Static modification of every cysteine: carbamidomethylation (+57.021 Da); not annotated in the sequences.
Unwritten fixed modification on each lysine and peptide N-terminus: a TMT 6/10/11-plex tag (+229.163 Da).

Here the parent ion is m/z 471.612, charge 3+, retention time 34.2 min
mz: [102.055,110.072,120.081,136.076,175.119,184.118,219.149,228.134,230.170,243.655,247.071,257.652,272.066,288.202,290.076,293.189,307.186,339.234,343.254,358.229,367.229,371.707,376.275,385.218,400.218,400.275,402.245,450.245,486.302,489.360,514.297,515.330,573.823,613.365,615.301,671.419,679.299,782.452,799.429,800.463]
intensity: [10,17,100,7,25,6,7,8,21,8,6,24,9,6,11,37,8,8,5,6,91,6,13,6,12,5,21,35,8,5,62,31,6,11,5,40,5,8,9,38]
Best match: HFVEGVINLR
How sure: 99%
Alternatives: none in contention
Calculated monoisotopic mass: 1411.8139 Da; Backbone bonds with an ion: 9 of 9; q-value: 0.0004; Protein's organism: Oceanidesulfovibrio marinus; Specificity: one end was not made by the enzyme; Residues whose order the peaks leave open: none
Assignments:
Imm-E: 102.06
Imm-H: 110.07
Imm-F: 120.08
y(1): 175.12
b(1)++: 184.12
internal IN: 228.13
intact tag: 230.17
b(2)++: 257.65
y(2): 288.20
b(3)++: 307.19
a(1): 339.23
b(1): 367.23
b(4)++: 371.71
y(3)-NH3: 385.22
b(5)++: 400.22
y(3): 402.25
a(2): 486.30
b(2): 514.30
y(4): 515.33
b(3): 613.37
y(6): 671.42
y(7)-H2O: 782.45
b(5): 799.43
y(7): 800.46

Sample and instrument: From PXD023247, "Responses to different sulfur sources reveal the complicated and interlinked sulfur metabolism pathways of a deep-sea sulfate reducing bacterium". Sample: Oceanidesulfovibrio marinus. Conditions of this sample: run type: fraction series; strain: CS1; material: cells. The peptides come from proteins digested with trypsin. Fragmentation was carried out by HCD, with Q Exactive Plus as the instrument.